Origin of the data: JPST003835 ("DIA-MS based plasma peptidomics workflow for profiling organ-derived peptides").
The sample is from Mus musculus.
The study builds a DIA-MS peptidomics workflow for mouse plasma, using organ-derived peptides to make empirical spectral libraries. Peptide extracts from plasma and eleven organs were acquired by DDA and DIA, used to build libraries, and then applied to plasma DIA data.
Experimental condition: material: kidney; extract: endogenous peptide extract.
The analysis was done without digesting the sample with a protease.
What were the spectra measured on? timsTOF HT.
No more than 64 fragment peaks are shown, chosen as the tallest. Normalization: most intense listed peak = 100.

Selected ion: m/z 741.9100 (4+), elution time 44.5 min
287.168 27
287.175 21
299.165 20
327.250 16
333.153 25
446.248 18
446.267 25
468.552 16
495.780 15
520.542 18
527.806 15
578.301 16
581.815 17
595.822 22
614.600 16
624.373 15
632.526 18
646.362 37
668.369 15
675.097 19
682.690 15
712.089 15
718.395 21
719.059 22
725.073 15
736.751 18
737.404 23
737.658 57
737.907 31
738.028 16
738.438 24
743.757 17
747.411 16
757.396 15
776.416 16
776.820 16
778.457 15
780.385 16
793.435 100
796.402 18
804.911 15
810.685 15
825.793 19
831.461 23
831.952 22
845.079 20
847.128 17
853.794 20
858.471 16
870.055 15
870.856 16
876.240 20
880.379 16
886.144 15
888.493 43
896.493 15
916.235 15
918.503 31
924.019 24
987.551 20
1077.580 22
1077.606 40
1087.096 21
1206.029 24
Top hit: NVIRYFPTQALNFAFKDKYKQIFL (good, 90%)
Molecular formula: C144H214N34O34
Monoisotopic mass: 2963.6062 Da
Bonds covered: 8 of 23
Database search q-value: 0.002
Precursor neutral mass: 2963.611 Da
Stretches of unproven order: N1-Y5, P7-T8, Q9-A10, N12-K16, D17-K18, Y19-Q21, I22-L24
Assigned peaks:
* 527.806 = y8^2
* 595.822 = b10^2
* 646.362 = b5
* 737.404 = parent-H2O^4
* 737.658 = parent-NH3^4
* 737.907 = parent-NH3^4 13C
* 776.416 = b6-NH3
* 793.435 = b6
* 831.461 = y13^2
* 858.471 = b21^3
* 987.551 = y16^2
* 1077.580 = b18^2